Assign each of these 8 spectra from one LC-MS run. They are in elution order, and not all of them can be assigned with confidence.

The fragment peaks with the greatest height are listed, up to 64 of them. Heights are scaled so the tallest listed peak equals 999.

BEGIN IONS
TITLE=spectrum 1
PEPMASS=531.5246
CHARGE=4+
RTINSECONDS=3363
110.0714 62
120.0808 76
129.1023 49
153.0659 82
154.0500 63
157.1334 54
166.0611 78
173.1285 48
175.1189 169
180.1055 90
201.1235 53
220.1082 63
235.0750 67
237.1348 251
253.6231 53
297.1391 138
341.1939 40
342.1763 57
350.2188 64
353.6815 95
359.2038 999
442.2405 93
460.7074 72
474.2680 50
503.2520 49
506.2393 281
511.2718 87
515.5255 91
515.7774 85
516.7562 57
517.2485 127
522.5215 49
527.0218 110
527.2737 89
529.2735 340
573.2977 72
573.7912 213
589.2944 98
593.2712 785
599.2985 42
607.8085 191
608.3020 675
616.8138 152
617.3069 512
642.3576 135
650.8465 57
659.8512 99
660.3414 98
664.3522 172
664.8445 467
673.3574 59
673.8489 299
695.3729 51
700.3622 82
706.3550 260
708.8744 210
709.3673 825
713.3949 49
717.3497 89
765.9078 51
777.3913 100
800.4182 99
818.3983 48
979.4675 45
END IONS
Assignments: {"359.2038": "y3", "709.3673": "b13++", "593.2712": "y5", "608.3020": "b11-H2O++", "617.3069": "b11++", "664.8445": "b12-H2O++", "529.2735": "y5-CH4SO", "673.8489": "b12++", "506.2393": "y4", "706.3550": "y6", "237.1348": "b2", "573.7912": "b10++", "175.1189": "y1", "297.1391": "y5++", "642.3576": "y6-CH4SO", "517.2485": "b9++", "527.0218": "p-H2O++++", "777.3913": "y7", "800.4182": "b15-H2O++", "353.6815": "y6++", "442.2405": "y4-CH4SO", "515.5255": "p-CH4SO++++", "180.1055": "y3++", "527.2737": "p-H2O++++ isotope", "515.7774": "p-CH4SO++++ isotope", "700.3622": "b13-H2O++", "460.7074": "b8++", "235.0750": "int. SM(ox)", "350.2188": "b3", "110.0714": "imm(H)", "342.1763": "y3-NH3", "253.6231": "y4++", "201.1235": "int. LS", "765.9078": "b14++", "713.3949": "y7-CH4SO", "173.1285": "int. LS-CO", "341.1939": "y3-H2O"}
Possible identities:
- VHIN(deam)GC(cam)HTLLSLALSM(ox)PSR - probable, 90%
PTMs: deamidation on N4, carbamidomethylation on C6 and oxidation on M16
Matched intensity: 78%
Cleavages seen: 12 of 18
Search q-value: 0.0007
Protein's organism: Caenorhabditis elegans

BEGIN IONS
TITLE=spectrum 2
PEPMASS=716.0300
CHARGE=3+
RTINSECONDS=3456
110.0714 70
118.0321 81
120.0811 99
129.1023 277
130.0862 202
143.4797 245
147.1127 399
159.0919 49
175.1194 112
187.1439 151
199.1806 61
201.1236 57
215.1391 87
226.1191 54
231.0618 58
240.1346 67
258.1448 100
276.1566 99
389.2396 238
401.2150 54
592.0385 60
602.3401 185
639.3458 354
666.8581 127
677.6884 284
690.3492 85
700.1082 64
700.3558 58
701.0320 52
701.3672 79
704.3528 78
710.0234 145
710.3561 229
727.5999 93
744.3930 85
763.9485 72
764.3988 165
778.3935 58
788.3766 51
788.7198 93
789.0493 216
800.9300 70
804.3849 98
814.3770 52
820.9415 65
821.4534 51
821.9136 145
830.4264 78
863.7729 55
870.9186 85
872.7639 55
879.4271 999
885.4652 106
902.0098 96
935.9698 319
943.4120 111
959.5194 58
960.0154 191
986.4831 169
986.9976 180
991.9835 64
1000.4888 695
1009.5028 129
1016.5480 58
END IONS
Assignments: {"879.4271": "b15++", "1000.4888": "b17++", "147.1127": "y1", "639.3458": "y16+++", "935.9698": "b16++", "677.6884": "y17+++", "129.1023": "y1-H2O", "389.2396": "y3", "710.3561": "p-NH3+++", "130.0862": "y1-NH3", "602.3401": "y10++", "821.9136": "b14++", "710.0234": "p-H2O+++", "666.8581": "y11++", "943.4120": "b8", "258.1448": "y2-H2O", "120.0811": "imm(F)", "276.1566": "y2", "870.9186": "b15-NH3++", "991.9835": "b17-NH3++", "778.3935": "b13++", "231.0618": "b2", "201.1236": "int. LS", "814.3770": "b7"}
Possible identities:
- N(deam)DANIREEPVRFLSDLEK - probable, 85%
PTMs: deamidation on N1
Matched intensity: 59%
Cleavages seen: 9 of 17
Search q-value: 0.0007
Protein's organism: Caenorhabditis elegans

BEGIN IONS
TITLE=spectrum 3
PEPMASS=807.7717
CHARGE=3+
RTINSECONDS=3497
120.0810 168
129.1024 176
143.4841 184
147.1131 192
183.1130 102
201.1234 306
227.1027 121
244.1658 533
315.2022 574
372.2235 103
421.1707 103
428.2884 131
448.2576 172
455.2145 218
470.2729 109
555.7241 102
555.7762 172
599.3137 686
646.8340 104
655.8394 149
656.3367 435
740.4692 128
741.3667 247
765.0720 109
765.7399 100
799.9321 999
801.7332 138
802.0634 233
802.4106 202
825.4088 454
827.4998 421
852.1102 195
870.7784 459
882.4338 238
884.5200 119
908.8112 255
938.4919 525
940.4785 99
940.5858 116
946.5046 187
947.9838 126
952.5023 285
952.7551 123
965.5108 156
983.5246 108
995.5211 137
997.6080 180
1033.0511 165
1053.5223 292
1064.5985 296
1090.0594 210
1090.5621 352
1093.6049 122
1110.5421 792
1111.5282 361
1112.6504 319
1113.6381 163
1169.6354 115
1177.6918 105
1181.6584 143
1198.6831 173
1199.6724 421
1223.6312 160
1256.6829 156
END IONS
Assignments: {"1110.5421": "b9", "599.3137": "b5", "315.2022": "y3", "244.1658": "y2", "938.4919": "b8", "825.4088": "b7", "827.4998": "y8", "201.1234": "int. LS", "741.3667": "b13++", "147.1131": "y1", "997.6080": "y10", "129.1024": "y1-H2O", "1198.6831": "y12", "555.7762": "b9++", "1223.6312": "b10", "655.8394": "b11++", "1181.6584": "y12-NH3", "428.2884": "y4", "740.4692": "y7", "947.9838": "b17++", "227.1027": "int. EP", "940.5858": "y9", "470.2729": "b4", "646.8340": "b11-H2O++", "183.1130": "int. LS-H2O"}
Possible identities:
- RAEIEPEID(cam)LSNGLSNVVIAPK - uncertain, 45%
- RAEIE(cam)PEIDLSNGLSNVVIAPK - outside chance, 15%
- RAEIEPE(cam)IDLSNGLSNVVIAPK - outside chance, 10%
Same sequence; the site is what is uncertain.

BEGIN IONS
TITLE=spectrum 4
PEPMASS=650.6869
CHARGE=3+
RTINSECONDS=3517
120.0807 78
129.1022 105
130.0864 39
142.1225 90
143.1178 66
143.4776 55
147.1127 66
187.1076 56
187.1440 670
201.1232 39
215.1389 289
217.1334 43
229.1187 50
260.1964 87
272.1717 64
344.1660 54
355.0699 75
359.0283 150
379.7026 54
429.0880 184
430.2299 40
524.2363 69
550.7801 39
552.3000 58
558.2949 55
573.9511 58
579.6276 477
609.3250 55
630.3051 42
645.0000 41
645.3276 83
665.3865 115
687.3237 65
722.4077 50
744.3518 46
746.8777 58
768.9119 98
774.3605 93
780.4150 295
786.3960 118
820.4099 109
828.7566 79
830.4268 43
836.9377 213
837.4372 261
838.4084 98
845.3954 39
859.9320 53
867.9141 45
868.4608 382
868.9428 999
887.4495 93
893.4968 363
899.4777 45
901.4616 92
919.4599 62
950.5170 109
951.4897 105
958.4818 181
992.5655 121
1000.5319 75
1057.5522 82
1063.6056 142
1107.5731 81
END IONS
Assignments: {"187.1440": "a2", "868.4608": "y15++", "893.4968": "y7", "780.4150": "y6", "215.1389": "b2", "958.4818": "b9", "1063.6056": "y9", "992.5655": "y8", "665.3865": "y5", "129.1022": "y1-H2O", "774.3605": "b7", "887.4495": "b8", "260.1964": "y2", "1057.5522": "b10", "147.1127": "y1", "552.3000": "y4", "229.1187": "int. ID", "130.0864": "y1-NH3", "201.1232": "int. IS"}
Possible identities:
- TISDK(cam)DGIAVIDLYELK - uncertain, 40%
- TISDKD(cam)GIAVIDLYELK - outside chance, 15%
- TISD(cam)KDGIAVIDLYELK - outside chance, 15%
Same sequence; the site is what is uncertain.

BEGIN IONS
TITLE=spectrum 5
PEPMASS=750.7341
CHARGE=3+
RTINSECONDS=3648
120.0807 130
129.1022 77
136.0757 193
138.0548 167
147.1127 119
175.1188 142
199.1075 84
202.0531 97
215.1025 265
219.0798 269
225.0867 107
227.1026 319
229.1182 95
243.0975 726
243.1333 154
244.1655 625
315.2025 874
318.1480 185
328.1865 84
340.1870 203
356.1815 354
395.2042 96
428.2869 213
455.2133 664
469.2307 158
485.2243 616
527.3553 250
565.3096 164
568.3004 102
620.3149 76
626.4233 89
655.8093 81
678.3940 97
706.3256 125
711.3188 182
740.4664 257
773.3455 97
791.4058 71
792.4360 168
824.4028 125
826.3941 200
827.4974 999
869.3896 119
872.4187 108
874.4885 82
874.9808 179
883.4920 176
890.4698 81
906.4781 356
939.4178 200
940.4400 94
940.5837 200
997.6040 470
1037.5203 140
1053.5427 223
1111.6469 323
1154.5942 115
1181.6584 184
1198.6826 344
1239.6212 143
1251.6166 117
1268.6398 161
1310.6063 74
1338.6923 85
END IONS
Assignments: {"827.4974": "y8", "315.2025": "y3", "243.0975": "b2", "455.2133": "int. PEID", "244.1655": "y2", "485.2243": "b4", "997.6040": "y10", "356.1815": "b3", "1198.6826": "y12", "1111.6469": "y11", "227.1026": "int. EP", "215.1025": "a2", "740.4664": "y7", "527.3553": "y5", "428.2869": "y4", "340.1870": "int. IEP", "940.5837": "y9", "1181.6584": "y12-NH3", "711.3188": "b6", "874.9808": "y17-NH3++", "883.4920": "y17++", "469.2307": "int. EIEP", "243.1333": "int. EI", "824.4028": "b7", "147.1127": "y1", "225.0867": "b2-H2O", "568.3004": "int. PEIDL", "229.1182": "int. ID", "626.4233": "y6", "328.1865": "a3", "199.1075": "int. EP-CO", "874.4885": "y17-H2O++", "129.1022": "y1-H2O", "1310.6063": "b12"}
Possible identities:
- (ac)-AEIEPEIDLSNGLSNVVIAPK - probable, 85%
PTMs: acetylation on the N-terminus
Matched intensity: 69%
Cleavages seen: 17 of 20
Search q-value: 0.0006
Protein's organism: Caenorhabditis elegans

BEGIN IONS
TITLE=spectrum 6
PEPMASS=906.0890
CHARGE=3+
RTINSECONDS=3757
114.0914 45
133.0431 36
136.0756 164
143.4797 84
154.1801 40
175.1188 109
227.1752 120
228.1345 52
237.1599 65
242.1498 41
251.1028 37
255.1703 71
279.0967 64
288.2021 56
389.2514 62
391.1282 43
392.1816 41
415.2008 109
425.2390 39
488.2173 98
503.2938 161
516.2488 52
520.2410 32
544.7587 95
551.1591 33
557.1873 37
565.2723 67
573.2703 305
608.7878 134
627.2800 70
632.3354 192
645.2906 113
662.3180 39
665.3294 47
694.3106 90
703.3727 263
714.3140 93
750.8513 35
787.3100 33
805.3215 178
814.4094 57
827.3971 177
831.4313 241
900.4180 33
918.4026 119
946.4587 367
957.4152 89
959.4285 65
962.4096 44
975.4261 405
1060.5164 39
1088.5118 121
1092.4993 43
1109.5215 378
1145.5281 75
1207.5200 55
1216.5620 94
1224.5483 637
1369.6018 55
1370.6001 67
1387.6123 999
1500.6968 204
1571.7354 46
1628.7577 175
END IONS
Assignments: {"1387.6123": "y11", "1224.5483": "y10", "975.4261": "b8", "1109.5215": "y9", "946.4587": "y8", "703.3727": "y6", "831.4313": "y7", "1500.6968": "y12", "632.3354": "y5", "805.3215": "b6", "1628.7577": "y14", "136.0756": "imm(Y)", "503.2938": "y4", "1088.5118": "b9", "227.1752": "a2", "918.4026": "b7", "645.2906": "b5", "415.2008": "b3", "175.1188": "y1", "1216.5620": "b11", "694.3106": "y11++", "957.4152": "b8-H2O", "1145.5281": "b10", "255.1703": "b2", "627.2800": "b5-H2O", "1370.6001": "y11-H2O isotope", "237.1599": "b2-H2O", "279.0967": "int. YD", "389.2514": "y3", "814.4094": "y7-NH3", "288.2021": "y2", "1207.5200": "y10-NH3", "1369.6018": "y11-H2O", "516.2488": "b4", "228.1345": "int. GIG", "1571.7354": "y13", "114.0914": "a1", "1092.4993": "y9-NH3", "391.1282": "int. C(cam)TE", "242.1498": "int. IGA", "392.1816": "int. IYD", "1060.5164": "a9", "251.1028": "int. YD-CO", "557.1873": "int. YDYD", "133.0431": "imm(C(cam))", "750.8513": "y12++", "900.4180": "p-NH3+++", "787.3100": "b6-H2O", "551.1591": "int. C(cam)TEC(cam)"}
Possible identities:
- (ac)-VLC(cam)TEC(cam)IGIGAIYDYDQAENTLR - uncertain, 60%

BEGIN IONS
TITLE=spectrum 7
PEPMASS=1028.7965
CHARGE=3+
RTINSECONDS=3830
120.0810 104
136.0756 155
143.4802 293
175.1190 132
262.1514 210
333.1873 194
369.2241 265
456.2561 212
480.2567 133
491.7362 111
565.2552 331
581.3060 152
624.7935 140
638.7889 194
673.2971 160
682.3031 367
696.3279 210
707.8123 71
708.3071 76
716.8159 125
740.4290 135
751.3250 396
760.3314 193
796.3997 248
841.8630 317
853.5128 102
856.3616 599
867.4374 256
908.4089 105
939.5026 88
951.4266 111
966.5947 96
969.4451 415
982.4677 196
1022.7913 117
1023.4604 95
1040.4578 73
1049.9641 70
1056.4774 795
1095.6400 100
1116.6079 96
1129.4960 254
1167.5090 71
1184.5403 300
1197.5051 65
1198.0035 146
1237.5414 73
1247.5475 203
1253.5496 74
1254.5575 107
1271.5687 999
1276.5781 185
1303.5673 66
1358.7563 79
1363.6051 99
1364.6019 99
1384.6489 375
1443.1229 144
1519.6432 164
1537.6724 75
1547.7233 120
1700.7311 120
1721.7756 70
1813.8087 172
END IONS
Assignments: none made
Possible identities: no peptide assigned

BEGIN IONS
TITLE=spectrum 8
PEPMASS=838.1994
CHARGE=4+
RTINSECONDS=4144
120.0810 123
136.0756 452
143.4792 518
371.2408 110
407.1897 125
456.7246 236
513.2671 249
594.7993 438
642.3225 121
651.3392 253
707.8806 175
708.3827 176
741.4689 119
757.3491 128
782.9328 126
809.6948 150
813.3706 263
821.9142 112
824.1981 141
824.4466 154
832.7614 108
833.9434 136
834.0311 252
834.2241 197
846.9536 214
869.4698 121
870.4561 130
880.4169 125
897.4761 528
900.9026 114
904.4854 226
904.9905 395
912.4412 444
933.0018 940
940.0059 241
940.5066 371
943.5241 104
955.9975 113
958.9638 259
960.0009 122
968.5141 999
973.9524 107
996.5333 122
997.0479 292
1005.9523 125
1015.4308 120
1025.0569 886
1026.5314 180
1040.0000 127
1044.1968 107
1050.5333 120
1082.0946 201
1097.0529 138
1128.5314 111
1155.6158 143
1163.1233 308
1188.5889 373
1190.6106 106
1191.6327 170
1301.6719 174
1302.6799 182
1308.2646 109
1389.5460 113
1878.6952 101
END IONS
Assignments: {"968.5141": "y17++", "933.0018": "y16++", "1025.0569": "y18++", "897.4761": "y15++", "136.0756": "imm(Y)", "912.4412": "b8", "594.7993": "b10++", "1188.5889": "b10", "1163.1233": "y20++", "813.3706": "b7", "651.3392": "b11++", "513.2671": "b9++", "456.7246": "b8++", "846.9536": "y14++", "1302.6799": "b11 isotope", "708.3827": "b12++ isotope", "707.8806": "b12++", "1301.6719": "b11", "833.9434": "p-NH3++++", "407.1897": "b7++", "960.0009": "y17-NH3++", "741.4689": "y6", "371.2408": "y3", "943.5241": "y8"}
Possible identities:
- DRPSVEEVIYLLAATELVH(cam)VDSDKNKVPR - outside chance, 20%
- DRPSVEEVIYLLAATELVHVD(cam)SDKNKVPR - outside chance, 10%
- DRPSVEEVIYLLAATE(cam)LVHVDSDKNKVPR - outside chance, 10%
Same sequence; the site is what is uncertain.

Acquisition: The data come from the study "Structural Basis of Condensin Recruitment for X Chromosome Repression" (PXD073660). The sample analysed here came from Caenorhabditis elegans. Sample details: treatment: BS3 cross-linking; dose: 0.5 mM BS3; extract: in-gel trypsin digest of cross-linked bands. Proteolytic enzyme: trypsin. Spectra from Orbitrap Ascend.